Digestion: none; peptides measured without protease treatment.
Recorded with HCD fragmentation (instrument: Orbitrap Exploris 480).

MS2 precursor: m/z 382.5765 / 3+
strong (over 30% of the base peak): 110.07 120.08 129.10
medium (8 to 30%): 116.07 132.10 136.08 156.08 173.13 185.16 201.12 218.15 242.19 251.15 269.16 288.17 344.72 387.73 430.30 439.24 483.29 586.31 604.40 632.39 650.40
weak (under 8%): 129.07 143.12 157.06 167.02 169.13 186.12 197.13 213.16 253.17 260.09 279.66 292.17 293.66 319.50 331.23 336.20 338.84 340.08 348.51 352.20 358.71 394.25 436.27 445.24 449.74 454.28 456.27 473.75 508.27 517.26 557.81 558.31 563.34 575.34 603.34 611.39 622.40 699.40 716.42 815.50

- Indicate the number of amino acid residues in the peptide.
  The peptide has 10 residues.

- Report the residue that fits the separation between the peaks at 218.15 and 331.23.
  The step is 113.08; leucine or isoleucine (L/I) has residue mass 113.08 and matches it.

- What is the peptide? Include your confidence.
  1. KRGNFLVLKA, 0.99

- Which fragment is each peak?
  y2 +KA at 218.15, y3 +L at 331.23, y4 +V at 430.30, b4 at 456.27, b5 +F at 603.34, b6 +L at 716.42, b6²⁺ at 358.71, b7 +V at 815.50, y2-NH3 at 201.12, b4-NH3 at 439.24, b5-NH3 at 586.31, b5-NH3²⁺ at 293.66, b6-NH3 at 699.40, a5 at 575.34, imm. F at 120.08

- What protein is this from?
  Zinc phosphodiesterase ELAC protein 2 (ELAC2, Q9BQ52, Homo sapiens), residues 250 to 259.

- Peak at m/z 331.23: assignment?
  Peak m/z 331.23 -> y3: the last 3 residues (LKA), charge 1+.